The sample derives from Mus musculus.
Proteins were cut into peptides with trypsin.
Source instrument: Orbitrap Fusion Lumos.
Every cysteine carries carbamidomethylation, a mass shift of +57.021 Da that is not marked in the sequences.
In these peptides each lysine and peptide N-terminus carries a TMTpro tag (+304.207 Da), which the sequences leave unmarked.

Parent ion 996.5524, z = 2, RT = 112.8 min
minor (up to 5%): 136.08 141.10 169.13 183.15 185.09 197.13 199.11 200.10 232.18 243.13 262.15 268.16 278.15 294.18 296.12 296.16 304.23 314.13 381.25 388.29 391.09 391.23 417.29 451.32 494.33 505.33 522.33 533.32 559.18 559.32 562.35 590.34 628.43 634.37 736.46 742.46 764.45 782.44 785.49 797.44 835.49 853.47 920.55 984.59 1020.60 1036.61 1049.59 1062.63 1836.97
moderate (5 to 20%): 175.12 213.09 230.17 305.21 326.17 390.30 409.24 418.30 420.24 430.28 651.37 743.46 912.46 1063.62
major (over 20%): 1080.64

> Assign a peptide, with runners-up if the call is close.
DLTYDPPTLLELAAR
Reliability: near certain

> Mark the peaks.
{"136.08": "immonium Y", "175.12": "y_1", "185.09": "int DP-28", "199.11": "int PT", "213.09": "int DP", "243.13": "int LE", "278.15": "int PPT-18", "296.16": "int PPT", "305.21": "whole tag", "409.24": "int PPTL", "420.24": "b_1", "430.28": "y_4", "505.33": "a_2", "522.33": "int PPTLL", "533.32": "b_2", "559.32": "y_5", "634.37": "b_3", "651.37": "int PPTLLE", "785.49": "y_7", "797.44": "b_4", "912.46": "b_5", "1062.63": "y_10-18", "1063.62": "y_10-17", "1080.64": "y_10"}

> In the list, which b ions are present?
b1, b2, b3, b4 and b5.

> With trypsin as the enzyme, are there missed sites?
No missed sites.